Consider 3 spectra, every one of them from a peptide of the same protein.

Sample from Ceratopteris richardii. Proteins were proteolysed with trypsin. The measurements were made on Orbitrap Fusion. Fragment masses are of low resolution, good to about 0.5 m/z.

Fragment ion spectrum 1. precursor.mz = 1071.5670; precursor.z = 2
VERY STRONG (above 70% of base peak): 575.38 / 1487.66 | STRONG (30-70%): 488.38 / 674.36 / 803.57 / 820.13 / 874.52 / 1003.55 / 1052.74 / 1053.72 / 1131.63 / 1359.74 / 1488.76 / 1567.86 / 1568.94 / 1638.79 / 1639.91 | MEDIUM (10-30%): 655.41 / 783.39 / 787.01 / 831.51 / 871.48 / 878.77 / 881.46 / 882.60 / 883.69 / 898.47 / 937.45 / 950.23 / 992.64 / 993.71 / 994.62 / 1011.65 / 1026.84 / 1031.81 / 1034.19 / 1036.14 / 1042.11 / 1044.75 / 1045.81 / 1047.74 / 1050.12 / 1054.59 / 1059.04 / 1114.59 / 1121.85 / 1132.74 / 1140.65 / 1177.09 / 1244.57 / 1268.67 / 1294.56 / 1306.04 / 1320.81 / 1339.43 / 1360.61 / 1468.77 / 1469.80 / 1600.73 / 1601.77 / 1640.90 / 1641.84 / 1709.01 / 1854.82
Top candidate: VLTDLIQDLQEAEVSAEIR [99%]
Fragment assignments:
ion	m/z
y4	488.38
y5	575.38
y6	674.36
y7	803.57
y8	874.52
y9	1003.55
y10	1131.63
y11	1244.57
y12	1359.74
y13	1487.66
y14	1600.73
b6	655.41
b7	783.39
b8	898.47
b9	1011.65
b11	1268.67
b13	1468.77
b14	1567.86
y10-NH3	1114.59
b8-NH3	881.46
b9-NH3	994.62
y10 isotope	1132.74
y12 isotope	1360.61
y13 isotope	1488.76
b14 isotope	1568.94
y14 isotope	1601.77

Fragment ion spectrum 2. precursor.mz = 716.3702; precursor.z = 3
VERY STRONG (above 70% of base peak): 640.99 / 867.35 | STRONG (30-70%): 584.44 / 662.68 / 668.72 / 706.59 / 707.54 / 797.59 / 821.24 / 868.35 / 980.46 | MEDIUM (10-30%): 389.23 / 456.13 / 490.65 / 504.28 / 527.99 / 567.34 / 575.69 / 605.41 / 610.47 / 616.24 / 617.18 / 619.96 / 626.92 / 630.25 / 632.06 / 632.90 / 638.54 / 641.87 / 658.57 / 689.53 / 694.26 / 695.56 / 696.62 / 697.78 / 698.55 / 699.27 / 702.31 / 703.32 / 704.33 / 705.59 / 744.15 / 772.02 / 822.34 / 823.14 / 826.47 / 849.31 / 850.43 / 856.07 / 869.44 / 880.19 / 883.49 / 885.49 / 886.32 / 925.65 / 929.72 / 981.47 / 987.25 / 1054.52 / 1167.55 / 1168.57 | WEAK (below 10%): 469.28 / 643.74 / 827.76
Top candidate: KAVLDNGADLGIIFDTDVDR [99%]
Fragment assignments:
ion	m/z
y3	389.23
y4	504.28
y7	867.35
y8	980.46
b11	1054.52
b11++	527.99
b12	1167.55
b12++	584.44
b13++	640.99
b15++	772.02
b17++	880.19
b18++	929.72
b19++	987.25
y6-H2O	702.31
y7-H2O	849.31
y8 isotope	981.47
b12 isotope	1168.57

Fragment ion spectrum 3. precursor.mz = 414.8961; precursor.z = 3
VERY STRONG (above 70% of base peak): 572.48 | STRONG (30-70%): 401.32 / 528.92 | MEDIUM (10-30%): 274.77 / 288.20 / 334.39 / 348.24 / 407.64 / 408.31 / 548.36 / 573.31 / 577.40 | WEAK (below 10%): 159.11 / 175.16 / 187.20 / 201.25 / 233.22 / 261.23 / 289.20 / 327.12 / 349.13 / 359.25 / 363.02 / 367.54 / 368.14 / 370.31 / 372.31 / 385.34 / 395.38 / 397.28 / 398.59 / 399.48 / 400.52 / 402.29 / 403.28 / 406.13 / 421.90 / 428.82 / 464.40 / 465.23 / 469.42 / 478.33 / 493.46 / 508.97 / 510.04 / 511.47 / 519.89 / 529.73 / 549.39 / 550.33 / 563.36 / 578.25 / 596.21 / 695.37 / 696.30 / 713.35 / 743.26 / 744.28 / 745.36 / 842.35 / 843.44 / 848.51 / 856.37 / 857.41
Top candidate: VSAHGGWFLLR [99%]
Fragment assignments:
ion	m/z
y2	288.20
y3	401.32
y3++	201.25
y4	548.36
y4++	274.77
y8++	493.46
y9++	528.92
y10++	572.48
b2	187.20
b7	695.37
b7++	348.24
b8	842.35
b8++	421.90
b9++	478.33
y3 isotope	402.29
y4 isotope	549.39
b7 isotope	696.30
b8 isotope	843.44

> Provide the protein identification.
phosphoglucomutase (alpha-D-glucose-1,6-bisphosphate-dependent) (KP509_39G013100, A0A8T2PY76).

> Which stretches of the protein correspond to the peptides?
KAVLDNGADLGIIFDTDVDR (346-365), VLTDLIQDLQEAEVSAEIR (490-508), VSAHGGWFLLR (556-566).

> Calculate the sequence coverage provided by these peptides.
Sequence coverage is 8% (50 of 612 residues).